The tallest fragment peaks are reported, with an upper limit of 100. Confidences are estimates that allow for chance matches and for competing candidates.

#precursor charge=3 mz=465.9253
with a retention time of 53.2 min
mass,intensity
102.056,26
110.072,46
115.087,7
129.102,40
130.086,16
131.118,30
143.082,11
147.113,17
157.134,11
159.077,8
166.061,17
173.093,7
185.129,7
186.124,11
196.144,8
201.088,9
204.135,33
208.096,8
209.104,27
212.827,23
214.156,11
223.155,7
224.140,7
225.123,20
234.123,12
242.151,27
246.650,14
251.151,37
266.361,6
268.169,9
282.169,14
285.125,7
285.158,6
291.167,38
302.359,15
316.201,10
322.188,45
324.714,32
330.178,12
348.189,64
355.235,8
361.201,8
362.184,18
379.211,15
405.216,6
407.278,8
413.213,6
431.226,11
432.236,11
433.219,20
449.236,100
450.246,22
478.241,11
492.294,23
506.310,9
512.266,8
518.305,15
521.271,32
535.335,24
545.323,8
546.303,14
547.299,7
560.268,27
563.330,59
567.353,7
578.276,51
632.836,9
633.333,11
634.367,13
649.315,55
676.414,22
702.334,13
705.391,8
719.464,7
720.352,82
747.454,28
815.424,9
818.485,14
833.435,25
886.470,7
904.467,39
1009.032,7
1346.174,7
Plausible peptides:
* LQIHAIAAETGSGK - 99%
Calculated mass: 1394.7518 Da
Precursor error: +1.6 ppm
Intensity explained: 79%
Bonds covered: 12 of 13
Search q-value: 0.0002
Species: Saccharomyces cerevisiae
Ion assignments: 147.11 (y1 +K) | 204.14 (y2 +G) | 291.17 (y3 +S) | 348.19 (y4 +G) | 449.24 (y5 +T) | 225.12 (y5++) | 578.28 (y6 +E) | 649.32 (y7 +A) | 720.35 (y8 +A) | 833.44 (y9 +I) | 904.47 (y10 +A) | 521.27 (y11++ +H) | 242.15 (b2 +LQ) | 355.24 (b3 +I) | 492.29 (b4 +H) | 246.65 (b4++) | 563.33 (b5 +A) | 282.17 (b5++) | 676.41 (b6 +I) | 747.45 (b7 +A) | 818.49 (b8 +A) | 129.10 (y1-H2O) | 130.09 (y1-NH3) | 186.12 (y2-H2O) | 330.18 (y4-H2O) | 431.23 (y5-H2O) | 560.27 (y6-H2O) | 702.33 (y8-H2O) | 815.42 (y9-H2O) | 886.47 (y10-H2O) | 512.27 (y11-H2O++) | 632.84 (y13-H2O++) | 633.33 (y13-NH3++) | 224.14 (b2-H2O) | 545.32 (b5-H2O) | 546.30 (b5-NH3) | 214.16 (a2) | 535.34 (a5) | 115.09 (internal AA-CO) | 143.08 (internal AA) | 157.13 (internal AI-CO) | 159.08 (internal TG) | 173.09 (internal AE-CO) | 185.13 (internal AI) | 201.09 (internal AE) | 209.10 (internal HA) | 223.16 (internal IH-CO) | 251.15 (internal IH) | 322.19 (internal IHA) | 379.21 (internal QIH) | 450.25 (internal QIHA) | 102.06 (imm. E) | 110.07 (imm. H)

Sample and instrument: Sample origin: Saccharomyces cerevisiae. Conditions of this sample: material: isolated mitochondria; extract: digitonin-solubilised protein complexes, blue native gel slice; fraction: gel slice 113. Proteins were subjected to digestion with trypsin. Spectrometer: Orbitrap Exploris 480.